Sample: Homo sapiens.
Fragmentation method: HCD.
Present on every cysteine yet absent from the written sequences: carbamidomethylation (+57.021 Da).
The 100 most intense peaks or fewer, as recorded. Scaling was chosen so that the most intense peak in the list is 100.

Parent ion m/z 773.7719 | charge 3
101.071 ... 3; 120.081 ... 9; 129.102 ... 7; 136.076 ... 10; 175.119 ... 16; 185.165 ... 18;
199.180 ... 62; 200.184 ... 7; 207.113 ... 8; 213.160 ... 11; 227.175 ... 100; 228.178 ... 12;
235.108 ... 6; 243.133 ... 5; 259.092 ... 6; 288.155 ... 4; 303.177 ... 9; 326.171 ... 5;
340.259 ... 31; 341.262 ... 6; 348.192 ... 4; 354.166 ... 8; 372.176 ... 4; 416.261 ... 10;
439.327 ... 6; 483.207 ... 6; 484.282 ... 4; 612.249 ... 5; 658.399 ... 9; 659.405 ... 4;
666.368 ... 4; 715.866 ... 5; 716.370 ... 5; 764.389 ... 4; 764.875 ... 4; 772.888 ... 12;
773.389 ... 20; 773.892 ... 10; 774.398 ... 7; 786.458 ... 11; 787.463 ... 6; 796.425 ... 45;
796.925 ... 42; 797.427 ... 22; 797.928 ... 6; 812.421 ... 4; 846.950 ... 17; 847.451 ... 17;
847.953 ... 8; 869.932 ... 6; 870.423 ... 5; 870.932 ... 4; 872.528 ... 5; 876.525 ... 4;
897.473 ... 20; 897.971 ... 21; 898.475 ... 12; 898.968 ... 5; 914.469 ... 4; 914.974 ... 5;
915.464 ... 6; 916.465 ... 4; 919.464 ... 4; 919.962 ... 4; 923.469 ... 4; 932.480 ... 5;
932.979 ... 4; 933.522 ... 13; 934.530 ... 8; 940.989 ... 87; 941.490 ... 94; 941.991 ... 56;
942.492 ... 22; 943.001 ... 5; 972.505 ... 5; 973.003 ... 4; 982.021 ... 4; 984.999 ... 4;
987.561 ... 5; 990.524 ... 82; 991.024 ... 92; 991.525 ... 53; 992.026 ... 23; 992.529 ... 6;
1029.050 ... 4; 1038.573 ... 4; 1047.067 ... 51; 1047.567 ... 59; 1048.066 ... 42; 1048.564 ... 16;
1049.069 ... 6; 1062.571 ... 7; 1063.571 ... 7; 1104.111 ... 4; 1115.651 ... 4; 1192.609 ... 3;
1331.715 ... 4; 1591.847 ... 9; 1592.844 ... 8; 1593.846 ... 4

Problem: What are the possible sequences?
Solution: LLIVSTTPYSEKDTKQ(deam)ILRI 90%

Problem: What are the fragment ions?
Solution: 136.076 Y immonium | 199.180 a2 | 200.184 a2 isotope | 227.175 b2 | 228.178 b2 isotope | 243.133 internal Q(deam)I | 340.259 b3 | 341.262 b3 isotope | 439.327 b4 | 666.368 y11 2+ | 715.866 b13-NH3 2+ | 716.370 b13-NH3 2+ isotope | 796.425 y13 2+ | 796.925 y13 2+ isotope | 797.427 y13 2+ 2nd isotope | 797.928 y13 2+ 3rd isotope | 846.950 y14 2+ | 847.451 y14 2+ isotope | 847.953 y14 2+ 2nd isotope | 897.473 y15 2+ | 897.971 y15 2+ isotope | 898.475 y15 2+ 2nd isotope | 932.480 y16-NH3 2+ | 932.979 y16-NH3 2+ isotope | 940.989 y16 2+ | 941.490 y16 2+ isotope | 941.991 y16 2+ 2nd isotope | 942.492 y16 2+ 3rd isotope | 987.561 y8 | 990.524 y17 2+ | 991.024 y17 2+ isotope | 991.525 y17 2+ 2nd isotope | 992.026 y17 2+ 3rd isotope | 1047.067 y18 2+ | 1047.567 y18 2+ isotope | 1048.066 y18 2+ 2nd isotope | 1048.564 y18 2+ 3rd isotope | 1115.651 y9 | 1591.847 y13 | 1592.844 y13 isotope | 1593.846 y13 2nd isotope

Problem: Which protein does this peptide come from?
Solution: RuvB-like 2 (RUVBL2, Q9Y230), residues 354 to 373.

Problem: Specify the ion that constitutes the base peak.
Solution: m/z 227.175, ion b2, the first 2 residues (LL), charge 1+.

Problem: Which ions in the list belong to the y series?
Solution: y8, y9, y11, y13, y14, y15, y16, y17 and y18.

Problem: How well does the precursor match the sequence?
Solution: The m/z calculates to 773.7772, so the error is -6.8 ppm.